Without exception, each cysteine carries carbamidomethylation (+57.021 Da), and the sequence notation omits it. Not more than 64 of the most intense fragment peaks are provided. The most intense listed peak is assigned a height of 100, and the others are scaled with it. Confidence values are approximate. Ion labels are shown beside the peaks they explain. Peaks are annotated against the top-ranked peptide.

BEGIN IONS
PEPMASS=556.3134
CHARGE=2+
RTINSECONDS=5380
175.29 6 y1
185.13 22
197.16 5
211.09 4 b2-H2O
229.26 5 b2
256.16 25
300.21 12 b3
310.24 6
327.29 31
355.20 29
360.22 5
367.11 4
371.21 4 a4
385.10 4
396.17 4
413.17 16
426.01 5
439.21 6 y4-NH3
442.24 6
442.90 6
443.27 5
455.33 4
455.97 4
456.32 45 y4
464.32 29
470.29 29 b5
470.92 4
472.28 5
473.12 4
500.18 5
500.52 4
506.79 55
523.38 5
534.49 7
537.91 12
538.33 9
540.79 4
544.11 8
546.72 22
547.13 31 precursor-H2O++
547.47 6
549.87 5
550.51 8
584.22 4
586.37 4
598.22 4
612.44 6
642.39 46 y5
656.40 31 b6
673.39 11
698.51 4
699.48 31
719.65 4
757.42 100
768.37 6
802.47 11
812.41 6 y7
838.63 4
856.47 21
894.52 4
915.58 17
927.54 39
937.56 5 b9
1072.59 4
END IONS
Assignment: LDAVAWPALR [98%]
Modifications: none; Formula: C52H82N14O13; Calculated monoisotopic mass: 1110.6186 Da; Precursor mass error: -5.7 ppm; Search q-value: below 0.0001; Protein: Methyltransferase type 11 domain-containing protein (AB1Y20_002951, A0AB34JCE1); Organism: Prymnesium parvum; Observed mass: 1110.612 Da; Order not fixed by the main ion series: L1-D2, V4-A5, P7-L9

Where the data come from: Source species: Prymnesium parvum. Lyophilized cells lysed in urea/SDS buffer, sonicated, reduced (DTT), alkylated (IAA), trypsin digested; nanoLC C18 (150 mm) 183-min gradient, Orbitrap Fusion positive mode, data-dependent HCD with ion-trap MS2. Sample details: strain: 12B1; material: lyophilized cell pellet; extract: tryptic peptides (urea/SDS lysate). Proteolytic enzyme: trypsin. Setup: Orbitrap Fusion, CID. Fragment masses are of low resolution, good to about 0.5 m/z.